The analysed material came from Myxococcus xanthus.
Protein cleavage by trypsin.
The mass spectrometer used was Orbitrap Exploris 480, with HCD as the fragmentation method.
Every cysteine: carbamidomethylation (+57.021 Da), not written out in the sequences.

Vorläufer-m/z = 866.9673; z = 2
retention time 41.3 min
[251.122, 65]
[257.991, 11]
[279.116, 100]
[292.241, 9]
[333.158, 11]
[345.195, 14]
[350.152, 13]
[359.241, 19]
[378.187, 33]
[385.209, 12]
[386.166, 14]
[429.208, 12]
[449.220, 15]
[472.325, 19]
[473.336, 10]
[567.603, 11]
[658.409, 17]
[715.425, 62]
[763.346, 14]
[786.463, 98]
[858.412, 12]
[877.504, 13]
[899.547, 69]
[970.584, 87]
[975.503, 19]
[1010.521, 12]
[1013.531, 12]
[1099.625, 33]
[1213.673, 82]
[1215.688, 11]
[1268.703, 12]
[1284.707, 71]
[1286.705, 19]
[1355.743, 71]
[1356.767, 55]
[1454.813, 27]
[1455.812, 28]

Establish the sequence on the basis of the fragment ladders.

In neutral form, the 2+ precursor at m/z 866.9673 has a mass of 1731.920 Da.

From the C-terminus, the y series, with water plus one proton (19.018) as its origin:
y? 359.241: +340.223 = a gap that this step does not resolve
y? 472.325: +113.084 = L/I
y? 658.409: +186.084 = W
y? 715.425: +57.016 = G
y? 786.463: +71.038 = A
y? 899.547: +113.084 = L/I
y? 970.584: +71.037 = A
y? 1099.625: +129.041 = E
y? 1213.673: +114.048 = N
y? 1284.707: +71.034 = A
y? 1355.743: +71.036 = A
y? 1454.813: +99.070 = V
Gap between the last y ion and the whole peptide (MH+): 278.11 = a gap consistent with F + M

From the N-terminus, the b series, with one proton (1.007) as its origin:
b2 279.116: +278.109 = a gap consistent with D + Y, or F + M
b3 378.187: +99.071 = V
b4 449.220: +71.033 = A
b? 763.346: +314.126 = a gap consistent with Q + W

Combined: [278.109 Da]VAANEALAGWL[340.223 Da]. These steps give only the mass of each gap. L stands for leucine or isoleucine, which have the same mass.

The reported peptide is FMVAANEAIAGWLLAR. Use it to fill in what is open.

278.109 = FM (calculated 278.109)
340.223 = LAR (calculated 340.222)
The whole peptide comes to 1731.913 Da, against 1731.920 measured.

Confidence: 99%
Peak annotations:
- 359.241: y3
- 472.325: y4
- 658.409: y5
- 715.425: y6
- 786.463: y7
- 899.547: y8
- 970.584: y9
- 1099.625: y10
- 1213.673: y11
- 1284.707: y12
- 1355.743: y13
- 1454.813: y14
- 279.116: b2
- 378.187: b3
- 449.220: b4
- 763.346: b7
- 251.122: a2
- 385.209: internal-EAIA
- 386.166: internal-AANE
- 1455.812: y14 isotope